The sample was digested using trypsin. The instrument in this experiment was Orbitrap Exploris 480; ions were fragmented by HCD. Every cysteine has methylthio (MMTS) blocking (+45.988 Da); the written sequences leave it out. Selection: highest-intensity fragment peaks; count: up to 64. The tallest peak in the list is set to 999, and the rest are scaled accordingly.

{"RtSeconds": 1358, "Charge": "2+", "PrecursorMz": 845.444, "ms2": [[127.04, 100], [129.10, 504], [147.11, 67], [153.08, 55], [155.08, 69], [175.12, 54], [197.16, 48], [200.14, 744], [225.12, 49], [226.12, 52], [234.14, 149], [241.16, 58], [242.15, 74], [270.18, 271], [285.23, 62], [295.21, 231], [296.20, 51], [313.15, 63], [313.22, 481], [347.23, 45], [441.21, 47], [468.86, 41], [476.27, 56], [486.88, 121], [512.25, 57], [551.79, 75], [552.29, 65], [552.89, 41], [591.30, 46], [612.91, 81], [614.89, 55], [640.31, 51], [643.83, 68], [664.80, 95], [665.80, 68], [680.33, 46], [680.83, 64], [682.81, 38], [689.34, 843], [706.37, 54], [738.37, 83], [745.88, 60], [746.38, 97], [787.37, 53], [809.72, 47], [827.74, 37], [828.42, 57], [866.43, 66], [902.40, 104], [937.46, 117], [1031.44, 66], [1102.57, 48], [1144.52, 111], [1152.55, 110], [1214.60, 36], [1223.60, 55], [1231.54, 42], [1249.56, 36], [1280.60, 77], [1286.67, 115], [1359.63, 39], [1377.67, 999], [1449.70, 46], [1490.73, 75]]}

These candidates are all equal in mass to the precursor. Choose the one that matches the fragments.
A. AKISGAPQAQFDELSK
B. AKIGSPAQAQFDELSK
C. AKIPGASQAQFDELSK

AKIPGASQAQFDELSK, choice C.

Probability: 99%
Fragment assignments:
y1-H2O	129.10
y1	147.11
internal PG	155.08
b2	200.14
internal PGA	226.12
y2	234.14
a3	285.23
b3-H2O	295.21
b3-NH3	296.20
internal PGAS	313.15
b3	313.22
y3	347.23
internal PGASQ	441.21
y4	476.27
internal PGASQA	512.25
y5	591.30
y13-H2O²⁺	680.33
y13-NH3²⁺	680.83
y13²⁺	689.34
y6	738.37
y14²⁺	745.88
y14²⁺ M+1	746.38
y7	866.43
y8	937.46
y10	1152.55
b12	1214.60
y11	1223.60
y12	1280.60
y13-H2O	1359.63
y13	1377.67
y14	1490.73